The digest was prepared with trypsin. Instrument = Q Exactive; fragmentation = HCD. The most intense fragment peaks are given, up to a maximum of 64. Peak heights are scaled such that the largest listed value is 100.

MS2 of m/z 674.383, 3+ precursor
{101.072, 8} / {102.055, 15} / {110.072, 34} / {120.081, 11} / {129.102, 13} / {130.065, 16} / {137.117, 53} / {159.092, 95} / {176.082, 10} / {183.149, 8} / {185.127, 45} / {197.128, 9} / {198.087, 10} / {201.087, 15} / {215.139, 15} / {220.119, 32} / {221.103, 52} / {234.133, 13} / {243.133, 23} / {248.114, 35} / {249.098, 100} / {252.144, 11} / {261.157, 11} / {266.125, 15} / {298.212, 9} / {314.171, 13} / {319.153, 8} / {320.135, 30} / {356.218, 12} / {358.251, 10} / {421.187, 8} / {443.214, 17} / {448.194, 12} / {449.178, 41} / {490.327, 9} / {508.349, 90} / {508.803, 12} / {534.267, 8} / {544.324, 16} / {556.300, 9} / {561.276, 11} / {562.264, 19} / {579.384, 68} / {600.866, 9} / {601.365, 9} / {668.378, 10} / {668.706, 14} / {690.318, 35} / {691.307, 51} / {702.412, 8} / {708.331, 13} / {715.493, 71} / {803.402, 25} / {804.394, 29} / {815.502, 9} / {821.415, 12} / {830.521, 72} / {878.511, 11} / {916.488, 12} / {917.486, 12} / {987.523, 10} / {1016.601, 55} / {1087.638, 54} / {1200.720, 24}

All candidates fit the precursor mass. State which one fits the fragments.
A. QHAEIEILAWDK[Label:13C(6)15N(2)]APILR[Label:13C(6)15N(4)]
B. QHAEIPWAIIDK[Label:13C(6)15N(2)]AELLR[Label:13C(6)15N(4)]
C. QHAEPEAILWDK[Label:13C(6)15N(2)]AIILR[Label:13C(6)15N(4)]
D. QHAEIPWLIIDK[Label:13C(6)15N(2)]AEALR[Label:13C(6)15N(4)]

Chosen: A (QHAEIEILAWDK[Label:13C(6)15N(2)]APILR[Label:13C(6)15N(4)]). Number of matched b and y ions: 17 for A, 4 for B, 4 for C and 4 for D.

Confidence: 0.99
Ions assigned: 101.072 a1 | 102.055 immonium E | 110.072 immonium H | 159.092 immonium W | 185.127 y1 | 201.087 AE internal | 215.139 EI-CO internal | 243.133 EI internal | 248.114 b2-H2O | 249.098 b2-NH3 | 252.144 DK[Label:13C(6)15N(2)] internal | 266.125 b2 | 298.212 y2 | 314.171 AEI internal | 319.153 b3-H2O | 320.135 b3-NH3 | 356.218 IEI internal | 358.251 y6++ | 443.214 AEIE internal | 448.194 b4-H2O | 449.178 b4-NH3 | 508.349 y4 | 508.803 y8++ | 544.324 y9++ | 561.276 b5-H2O | 562.264 b5-NH3 | 579.384 y5 | 600.866 y10++ | 601.365 y10++ isotope | 668.378 precursor-H2O+++ | 668.706 precursor-NH3+++ | 690.318 b6-H2O | 691.307 b6-NH3 | 708.331 b6 | 715.493 y6 | 803.402 b7-H2O | 804.394 b7-NH3 | 821.415 b7 | 830.521 y7 | 878.511 y15++ | 916.488 b8-H2O | 917.486 b8-H2O isotope | 987.523 b9-H2O | 1016.601 y8 | 1087.638 y9 | 1200.720 y10